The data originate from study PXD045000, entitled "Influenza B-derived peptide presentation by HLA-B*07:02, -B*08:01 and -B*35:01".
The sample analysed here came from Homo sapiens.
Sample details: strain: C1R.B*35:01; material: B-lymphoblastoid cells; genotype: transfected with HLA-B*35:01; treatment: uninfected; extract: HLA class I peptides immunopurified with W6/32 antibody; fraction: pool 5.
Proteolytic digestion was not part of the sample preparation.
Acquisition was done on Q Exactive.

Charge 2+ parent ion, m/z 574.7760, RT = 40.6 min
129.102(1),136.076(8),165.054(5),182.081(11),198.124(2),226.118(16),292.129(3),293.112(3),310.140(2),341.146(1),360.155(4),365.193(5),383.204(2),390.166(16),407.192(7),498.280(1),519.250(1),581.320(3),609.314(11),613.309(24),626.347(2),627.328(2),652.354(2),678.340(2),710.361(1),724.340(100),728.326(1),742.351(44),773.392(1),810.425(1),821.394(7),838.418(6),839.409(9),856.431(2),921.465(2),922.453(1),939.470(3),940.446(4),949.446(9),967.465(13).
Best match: EPRPFDPQY
Confidence in the match: 99%
Modifications: none
Chemical formula: C53H73N13O16
Precursor mass error: +6.6 ppm
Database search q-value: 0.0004
Protein match: RNA polymerase-associated protein LEO1 (LEO1, Q8WVC0)
Protein's organism: Homo sapiens
Stretches of unproven order: E1-P2, P4-F5
Labelled peaks:
m/z 136.076: imm. Y
m/z 182.081: y1+
m/z 198.124: internal-PQ-CO
m/z 226.118: internal-PQ
m/z 292.129: y2-H2O+
m/z 293.112: y2-NH3+
m/z 310.140: y2+
m/z 341.146: internal-DPQ
m/z 360.155: internal-PFD
m/z 365.193: b3-H2O+
m/z 383.204: b3+
m/z 390.166: y3-NH3+
m/z 407.192: y3+
m/z 498.280: internal-PRPF
m/z 609.314: b5-H2O+
m/z 613.309: internal-PRPFD
m/z 627.328: b5+
m/z 710.361: internal-PRPFDP
m/z 724.340: b6-H2O+
m/z 742.351: b6+
m/z 821.394: b7-H2O+
m/z 839.409: b7+
m/z 922.453: y7+
m/z 939.470: a8+
m/z 949.446: b8-H2O+
m/z 967.465: b8+